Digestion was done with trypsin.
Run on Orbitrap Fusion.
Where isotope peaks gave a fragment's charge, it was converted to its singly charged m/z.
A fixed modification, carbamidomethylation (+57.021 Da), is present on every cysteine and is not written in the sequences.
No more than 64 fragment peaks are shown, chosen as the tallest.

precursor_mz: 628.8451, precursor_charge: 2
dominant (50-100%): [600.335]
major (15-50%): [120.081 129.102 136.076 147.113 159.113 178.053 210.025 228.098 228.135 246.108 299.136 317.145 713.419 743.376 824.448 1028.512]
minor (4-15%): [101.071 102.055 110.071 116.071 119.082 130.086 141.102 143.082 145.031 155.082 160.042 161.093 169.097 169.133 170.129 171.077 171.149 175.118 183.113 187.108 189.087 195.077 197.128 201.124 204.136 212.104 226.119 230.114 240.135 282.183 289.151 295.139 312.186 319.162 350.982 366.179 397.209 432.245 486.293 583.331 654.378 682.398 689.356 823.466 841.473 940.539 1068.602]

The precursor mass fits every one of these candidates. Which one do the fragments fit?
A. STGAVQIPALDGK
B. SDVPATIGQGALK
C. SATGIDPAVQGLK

(A)
Looking at matched b and y ions, we get 12 for A, 1 for B and 3 for C.

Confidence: 99%
Marked peaks: 101.071 = imm. Q, 129.102 = y1-H2O, 130.086 = y1-NH3, 147.113 = y1, 161.093 = a2, 171.077 = b2-H2O, 187.108 = y2-NH3, 189.087 = b2, 204.136 = y2, 212.104 = int. TGA-H2O, 228.098 = b3-H2O, 228.135 = int. GAV, 230.114 = int. TGA, 246.108 = b3, 282.183 = int. IPA, 289.151 = a4, 299.136 = b4-H2O, 317.145 = b4, 319.162 = y3, 397.209 = int. PALD, 432.245 = y4, 600.335 = y6, 713.419 = y7, 823.466 = y8-H2O, 824.448 = y8-NH3, 841.473 = y8, 940.539 = y9, 1068.602 = y11